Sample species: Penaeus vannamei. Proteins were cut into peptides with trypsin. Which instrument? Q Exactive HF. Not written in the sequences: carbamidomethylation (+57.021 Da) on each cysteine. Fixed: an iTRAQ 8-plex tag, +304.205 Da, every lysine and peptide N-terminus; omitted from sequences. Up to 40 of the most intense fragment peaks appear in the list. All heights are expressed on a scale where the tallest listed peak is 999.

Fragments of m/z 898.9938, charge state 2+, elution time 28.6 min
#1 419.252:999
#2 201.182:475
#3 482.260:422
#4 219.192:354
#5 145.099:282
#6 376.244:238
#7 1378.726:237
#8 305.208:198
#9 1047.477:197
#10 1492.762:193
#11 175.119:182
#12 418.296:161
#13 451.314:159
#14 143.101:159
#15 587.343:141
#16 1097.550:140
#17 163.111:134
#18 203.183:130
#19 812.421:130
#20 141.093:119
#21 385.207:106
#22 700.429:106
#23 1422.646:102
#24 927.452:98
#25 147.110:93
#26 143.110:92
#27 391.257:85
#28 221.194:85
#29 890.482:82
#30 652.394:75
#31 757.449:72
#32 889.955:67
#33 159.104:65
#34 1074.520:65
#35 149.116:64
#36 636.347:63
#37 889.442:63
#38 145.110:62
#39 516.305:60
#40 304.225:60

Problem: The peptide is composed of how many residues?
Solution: Peptide length = 11 residues.

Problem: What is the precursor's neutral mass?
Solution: Subtract 1.00728 from the m/z and multiply the result by 2: 1795.973 Da.

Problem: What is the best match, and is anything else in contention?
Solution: NPALGIDCNSK
Confidence: 0.99
Lower-ranked matches: none in contention

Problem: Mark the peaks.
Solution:
| m/z | ion |
|---|---|
| 451.314 | y_1 |
| 652.394 | y_3 |
| 812.421 | y_4 |
| 927.452 | y_5 |
| 1097.550 | y_7 |
| 1378.726 | y_10 |
| 419.252 | b_1 |
| 516.305 | b_2 |
| 587.343 | b_3 |
| 700.429 | b_4 |
| 757.449 | b_5 |
| 391.257 | a_1 |
| 890.482 | p-NH3^2 |

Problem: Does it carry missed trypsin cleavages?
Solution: No missed sites.